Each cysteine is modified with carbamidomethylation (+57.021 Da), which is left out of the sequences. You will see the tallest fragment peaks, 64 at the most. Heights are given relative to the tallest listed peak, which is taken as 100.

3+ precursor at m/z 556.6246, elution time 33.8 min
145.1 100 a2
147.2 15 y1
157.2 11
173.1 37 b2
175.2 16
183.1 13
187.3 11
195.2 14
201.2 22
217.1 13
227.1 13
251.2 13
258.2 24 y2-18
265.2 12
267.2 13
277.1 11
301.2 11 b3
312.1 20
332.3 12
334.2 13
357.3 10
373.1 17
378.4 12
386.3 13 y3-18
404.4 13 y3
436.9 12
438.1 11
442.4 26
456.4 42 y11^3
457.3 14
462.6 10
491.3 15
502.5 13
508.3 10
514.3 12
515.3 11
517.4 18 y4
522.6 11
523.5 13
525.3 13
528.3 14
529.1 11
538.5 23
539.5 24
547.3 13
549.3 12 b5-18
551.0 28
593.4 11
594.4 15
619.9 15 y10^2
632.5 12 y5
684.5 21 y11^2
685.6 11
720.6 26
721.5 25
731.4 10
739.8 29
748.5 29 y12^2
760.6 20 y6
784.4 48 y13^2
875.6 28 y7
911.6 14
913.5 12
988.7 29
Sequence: TAQEHLIDKDIQEK
P(correct): 0.99
Mods: none
Chemical formula: C71H118N20O26
Precursor mass error: -0.4 ppm
Share of listed intensity explained: 39%
Protein: RNA helicase (DR_0335, Q9RXH8)
Residues: 417-430
Precursor neutral mass: 1666.852 Da

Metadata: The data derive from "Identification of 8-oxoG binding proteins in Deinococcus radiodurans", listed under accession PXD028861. The sample is from Deinococcus radiodurans R1 = ATCC 13939 = DSM 20539. Conditions of this sample: strain: R1 (ATCC 13939); material: whole-cell lysate; genotype: wild type; treatment: 8-oxoG-modified RNA bait; medium: TGY; time: harvested at OD600 0.8; extract: RNA affinity pull-down eluate. The peptides result from digestion with trypsin. Ions fragmented via HCD. Fragment tolerance: 0.5 m/z.